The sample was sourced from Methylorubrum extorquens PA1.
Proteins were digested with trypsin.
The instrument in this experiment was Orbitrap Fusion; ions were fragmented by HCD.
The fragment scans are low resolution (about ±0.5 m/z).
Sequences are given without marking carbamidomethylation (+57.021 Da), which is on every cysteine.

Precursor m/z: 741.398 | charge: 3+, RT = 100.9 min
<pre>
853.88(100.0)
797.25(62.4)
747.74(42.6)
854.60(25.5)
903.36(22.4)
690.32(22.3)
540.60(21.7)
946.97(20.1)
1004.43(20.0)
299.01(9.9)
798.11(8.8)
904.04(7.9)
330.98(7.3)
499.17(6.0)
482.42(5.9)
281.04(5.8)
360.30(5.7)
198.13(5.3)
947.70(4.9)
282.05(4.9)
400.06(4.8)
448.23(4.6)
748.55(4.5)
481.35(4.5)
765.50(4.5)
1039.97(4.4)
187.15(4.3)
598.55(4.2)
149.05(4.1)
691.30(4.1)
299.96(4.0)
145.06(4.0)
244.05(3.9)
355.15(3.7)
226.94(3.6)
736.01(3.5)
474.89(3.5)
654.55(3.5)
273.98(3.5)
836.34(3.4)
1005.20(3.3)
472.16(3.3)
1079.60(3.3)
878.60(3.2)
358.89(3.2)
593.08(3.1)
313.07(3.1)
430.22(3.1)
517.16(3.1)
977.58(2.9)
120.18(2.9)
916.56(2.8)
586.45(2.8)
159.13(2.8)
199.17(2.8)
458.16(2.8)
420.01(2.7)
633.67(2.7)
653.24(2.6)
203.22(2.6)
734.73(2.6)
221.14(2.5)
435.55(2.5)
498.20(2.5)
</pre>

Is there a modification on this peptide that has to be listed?
No modifications to list.

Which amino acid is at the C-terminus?
That is arginine (R).

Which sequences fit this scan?
GSADSVLVDAIDAILPARGPER - 0.99

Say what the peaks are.
y_16++ 853.88, y_15++ 797.25, y_14++ 747.74, y_17++ 903.36, y_13++ 690.32, y_10++ 540.60, y_18++ 946.97, y_19++ 1004.43, b_4 330.98, b_6-H2O 499.17, b_3-H2O 198.13, b_2 145.06, y_12++ 654.55, y_10 1079.60, b_4-H2O 313.07, b_6 517.16, y_4 458.16